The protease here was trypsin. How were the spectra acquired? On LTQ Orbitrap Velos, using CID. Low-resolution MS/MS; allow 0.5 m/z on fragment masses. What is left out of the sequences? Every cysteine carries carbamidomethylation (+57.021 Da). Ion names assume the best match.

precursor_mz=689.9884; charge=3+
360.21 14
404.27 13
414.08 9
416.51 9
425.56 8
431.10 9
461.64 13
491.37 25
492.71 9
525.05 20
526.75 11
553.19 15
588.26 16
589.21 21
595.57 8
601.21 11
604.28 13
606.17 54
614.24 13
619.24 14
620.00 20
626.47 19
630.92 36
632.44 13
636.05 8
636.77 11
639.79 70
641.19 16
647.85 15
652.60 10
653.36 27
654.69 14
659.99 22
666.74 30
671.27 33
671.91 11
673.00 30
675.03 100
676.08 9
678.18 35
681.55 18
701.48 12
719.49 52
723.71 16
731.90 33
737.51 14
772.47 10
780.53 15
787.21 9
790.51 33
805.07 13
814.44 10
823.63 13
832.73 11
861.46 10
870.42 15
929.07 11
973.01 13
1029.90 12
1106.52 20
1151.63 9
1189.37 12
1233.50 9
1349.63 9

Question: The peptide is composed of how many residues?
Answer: It has 20 residues.

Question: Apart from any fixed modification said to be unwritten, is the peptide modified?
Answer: Yes, this peptide has oxidation on M5.

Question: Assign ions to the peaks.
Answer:
ion	m/z
y(3) +DNR	404.27
y(4) +S	491.37
y(5) +D	606.17
y(6) +L	719.49
y(7) +A	790.51
y(8) +A	861.46
y(12)++	632.44
b(13)++	639.79
b(15)++ +AL	731.90
y(6)-H2O	701.48
y(7)-H2O	772.47
y(13)-H2O++	673.00
b(12)-H2O++	595.57
b(13)-H2O++	630.92
b(14)-H2O++	666.74

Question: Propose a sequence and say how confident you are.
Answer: ASVSM(ox)ITVDGETAALDSDNR
How sure: high, 99%